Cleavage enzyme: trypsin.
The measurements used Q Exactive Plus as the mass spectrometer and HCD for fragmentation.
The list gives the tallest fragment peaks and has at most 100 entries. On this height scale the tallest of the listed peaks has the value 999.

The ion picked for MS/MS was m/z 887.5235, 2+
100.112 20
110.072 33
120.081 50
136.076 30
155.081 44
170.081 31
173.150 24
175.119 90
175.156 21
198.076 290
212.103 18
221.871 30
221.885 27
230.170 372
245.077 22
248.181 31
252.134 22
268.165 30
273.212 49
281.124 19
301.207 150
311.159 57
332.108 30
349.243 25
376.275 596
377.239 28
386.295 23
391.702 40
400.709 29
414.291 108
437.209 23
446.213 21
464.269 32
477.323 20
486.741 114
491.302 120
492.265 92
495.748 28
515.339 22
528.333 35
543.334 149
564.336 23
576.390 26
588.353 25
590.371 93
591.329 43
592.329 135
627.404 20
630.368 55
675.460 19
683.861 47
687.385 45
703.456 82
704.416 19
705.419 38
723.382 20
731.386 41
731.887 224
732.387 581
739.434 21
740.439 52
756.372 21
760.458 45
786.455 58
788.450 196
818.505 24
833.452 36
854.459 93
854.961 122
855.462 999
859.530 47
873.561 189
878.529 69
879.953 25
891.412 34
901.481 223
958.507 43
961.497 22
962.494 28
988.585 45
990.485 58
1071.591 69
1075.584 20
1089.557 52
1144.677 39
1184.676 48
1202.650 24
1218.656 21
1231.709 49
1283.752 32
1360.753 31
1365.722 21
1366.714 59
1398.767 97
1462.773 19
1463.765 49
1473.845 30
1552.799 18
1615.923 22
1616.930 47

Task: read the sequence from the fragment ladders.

The precursor appears at m/z 887.5235 with charge 2+; its neutral mass is 1773.032 Da.

y fragments, read from the C-terminus, starting with one water and one proton (19.018):
y1 376.275: +357.257 = K(+229.16)
y2 491.302: +115.027 = D
y3 590.371: +99.069 = V
y4 703.456: +113.085 = L/I
y6 873.561: +170.105 = possibly A + V, or G + L/I (order not shown)
y7 988.585: +115.024 = D
y? 1144.677: +156.092 = possibly R, or G + V (order not shown)
y? 1231.709: +87.032 = S
y? 1360.753: +129.044 = E
y? 1473.845: +113.092 = L/I
Gap from the last y ion to MH+: 300.19 = A with the terminal +229.16

b series (read from the N-terminus; start 1.007, a proton):
b1 301.207: +300.200 = A with the terminal +229.16
b2 414.291: +113.084 = L/I
b3 543.334: +129.043 = E
b4 630.368: +87.034 = S
b5 687.385: +57.017 = G
b6 786.455: +99.070 = V
b7 901.481: +115.026 = D
b8 958.507: +57.026 = G
b9 1071.591: +113.084 = L/I
b10 1184.676: +113.085 = L/I
b11 1283.752: +99.076 = V
b12 1398.767: +115.015 = D
What is left from the last b ion to MH+ less water: 357.26 = K(+229.16)

The matched peptide reads [TMT6plex]-ALESGVDGIIVDK[TMT6plex] and has a calculated mass of 1773.029 Da. The ladders do not distinguish L from I.

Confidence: 0.99
Fragment assignments:
376.275 → y1
491.302 → y2
590.371 → y3
703.456 → y4
873.561 → y6
988.585 → y7
1144.677 → y9
1231.709 → y10
1360.753 → y11
1473.845 → y12
301.207 → b1
414.291 → b2
543.334 → b3
630.368 → b4
687.385 → b5
786.455 → b6
901.481 → b7
958.507 → b8
1071.591 → b9
1184.676 → b10
1283.752 → b11
1398.767 → b12
273.212 → a1
386.295 → a2
515.339 → a3
230.170 → intact tag